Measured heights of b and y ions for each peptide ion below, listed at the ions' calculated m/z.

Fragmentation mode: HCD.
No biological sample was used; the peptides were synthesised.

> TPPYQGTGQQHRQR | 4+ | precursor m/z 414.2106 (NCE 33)
175.119 16 y1+
199.108 26 b2+
230.143 4 y3++
296.160 15 b3+
298.672 5 y4++
303.178 8 y2+
337.513 4 y8+++
362.702 7 y5++
426.731 14 y6++
455.242 80 y7++
459.224 19 b4+
505.766 33 y8++
534.276 100 y9++
598.306 28 y10++
644.304 4 b6+
679.837 25 y11++

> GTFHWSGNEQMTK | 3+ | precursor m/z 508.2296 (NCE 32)
147.113 61 y1+
159.076 43 b2+
248.160 100 y2+
306.145 9 b3+
358.661 8 b6++
375.676 4 y6++
379.201 85 y3+
387.172 3 b7++
443.204 30 b4+
444.193 12 b8++
507.260 51 y4+
508.715 11 b9++
609.272 28 y10++
629.283 26 b5+
636.302 69 y5+
682.806 23 y11++
716.315 27 b6+
733.330 14 y12++
750.345 33 y6+
773.337 38 b7+
807.367 37 y7+
887.379 28 b8+
894.399 38 y8+
1016.422 10 b9+
1080.478 56 y9+
1144.481 5 b10+

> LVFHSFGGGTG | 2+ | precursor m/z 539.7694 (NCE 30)
177.087 69 y2+
213.160 69 b2+
234.108 12 y3+
348.151 8 y5+
360.228 4 b3+
423.219 7 b8++
451.730 9 b9++
497.287 21 b4+
502.253 14 b10++
582.252 6 y7+
584.319 23 b5+
731.388 15 b6+
788.409 20 b7+
845.430 34 b8+
866.379 37 y9+
902.452 100 b9+
965.448 6 y10+

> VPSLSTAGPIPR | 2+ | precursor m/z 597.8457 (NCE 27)
197.128 10 b2+
272.172 9 y2+
284.160 7 b3+
397.245 5 b4+
482.309 7 y4+
484.277 4 b5+
539.330 23 y5+
548.311 100 y11++
585.324 1 b6+
610.367 14 y6+
656.361 3 b7+
711.415 15 y7+
713.383 2 b8+
798.447 36 y8+
911.531 11 y9+
923.520 2 b10+
998.563 30 y10+
1095.616 5 y11+

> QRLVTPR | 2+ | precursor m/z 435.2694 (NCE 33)
175.119 100 y1+
272.172 75 y2+
285.167 17 b2+
371.240 17 y6++
373.219 42 y3+
398.251 8 b3+
472.288 42 y4+
497.319 17 b4+
585.372 75 y5+
598.367 42 b5+

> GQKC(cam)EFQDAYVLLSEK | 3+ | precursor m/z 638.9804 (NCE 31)
147.113 26 y1+
186.087 24 b2+
276.155 3 y2+
363.187 56 y3+
375.666 15 b6++
439.695 4 b7++
474.213 4 b4+
476.271 53 y4+
497.208 15 b8++
532.727 13 b9++
589.356 100 y5+
603.255 22 b5+
614.259 4 b10++
688.424 99 y6+
750.324 22 b6+
851.487 96 y7+
865.427 30 y14++
922.524 42 y8+
993.409 10 b8+
1037.551 63 y9+
1064.447 18 b9+
1165.610 13 y10+
1227.510 4 b10+

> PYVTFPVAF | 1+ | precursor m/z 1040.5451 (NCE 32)
237.123 9 y2+
261.123 100 b2+
336.192 3 y3+
360.192 71 b3+
433.245 77 y4+
461.239 46 b4+
580.313 44 y5+
608.308 26 b5+
705.361 6 b6+
875.466 4 b8+

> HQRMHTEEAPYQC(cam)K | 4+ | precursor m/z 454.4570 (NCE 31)
147.113 4 y1+
266.125 3 b2+
307.143 22 y2+
307.477 5 b7+++
345.666 11 b5++
348.163 50 y5++
350.491 12 b8+++
374.170 9 b9+++
396.190 9 b6++
422.226 2 b3+
435.202 13 y3+
460.711 42 b7++
517.234 3 y12+++
525.233 100 b8++
553.266 3 b4+
560.751 75 b9++
598.265 35 y4+
690.325 7 b5+
695.318 40 y5+

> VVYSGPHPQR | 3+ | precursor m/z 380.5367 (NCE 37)
175.119 25 y1+
199.144 7 b2+
269.148 12 y4++
303.178 5 y2+
317.675 8 y5++
346.185 10 y6++
389.701 12 y7++
400.230 100 y3+
471.233 2 y8++
537.289 18 y4+
634.342 12 y5+
691.363 17 y6+
778.395 30 y7+
941.459 3 y8+